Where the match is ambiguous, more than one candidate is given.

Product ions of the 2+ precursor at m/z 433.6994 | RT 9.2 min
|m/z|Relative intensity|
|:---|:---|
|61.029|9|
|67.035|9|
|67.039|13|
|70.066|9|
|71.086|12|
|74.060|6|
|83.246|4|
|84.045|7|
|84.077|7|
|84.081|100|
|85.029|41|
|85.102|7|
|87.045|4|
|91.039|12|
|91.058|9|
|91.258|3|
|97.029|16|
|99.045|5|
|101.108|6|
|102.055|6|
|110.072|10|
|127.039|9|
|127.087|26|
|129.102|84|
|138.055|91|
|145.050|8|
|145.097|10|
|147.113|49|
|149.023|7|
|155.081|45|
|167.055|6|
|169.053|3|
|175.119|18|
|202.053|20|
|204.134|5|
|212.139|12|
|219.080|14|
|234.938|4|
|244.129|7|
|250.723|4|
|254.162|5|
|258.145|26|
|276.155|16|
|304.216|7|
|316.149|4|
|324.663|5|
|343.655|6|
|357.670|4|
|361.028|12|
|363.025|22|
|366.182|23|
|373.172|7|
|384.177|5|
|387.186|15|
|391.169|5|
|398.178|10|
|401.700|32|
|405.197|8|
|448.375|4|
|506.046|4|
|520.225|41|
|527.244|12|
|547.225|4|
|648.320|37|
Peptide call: AM(ox)KDEEK (confidence 0.99)
Molecular formula: C34H59N9O15S; Explained intensity: 53%; Neutral mass: 865.384 Da
What each peak is:
| m/z | ion |
|---|---|
| 84.08 | imm K-NH3 |
| 129.10 | y1-H2O |
| 147.11 | y1 |
| 155.08 | b2-CH4SO |
| 520.23 | y4 |
| 648.32 | y5 |
| 401.70 | precursor-CH4SO++ |
| 258.15 | y2-H2O |
| 366.18 | y6-CH4SO++ |
| 276.16 | y2 |
| 387.19 | y3-H2O |
| 219.08 | b2 |
| 527.24 | b5-CH4SO |
| 398.18 | y6++ |
| 405.20 | y3 |
| 373.17 | int. KDE |
| 84.05 | imm E-H2O |
| 102.06 | imm E |
| 101.11 | imm K |
| 324.66 | y5++ |
| 316.15 | y5-NH3++ |

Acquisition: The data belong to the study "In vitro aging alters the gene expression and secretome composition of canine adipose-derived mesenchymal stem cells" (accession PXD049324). The sample originates from Canis lupus familiaris. 48 h serum-free DMEM conditioned medium; TCA/deoxycholate precipitation, DTT/IAA, trypsin digestion; EASY-nLC 1200 C18 2 h gradient; Q Exactive Plus DDA top-12. Sample details: strain: adipose-derived mesenchymal stem cells; material: secretome (conditioned culture medium); health: healthy donor; medium: serum-free DMEM low glucose, 48 h; extract: TCA/deoxycholate protein precipitation, trypsin digest. Peptides were generated by digestion with trypsin. Data acquired on Q Exactive Plus.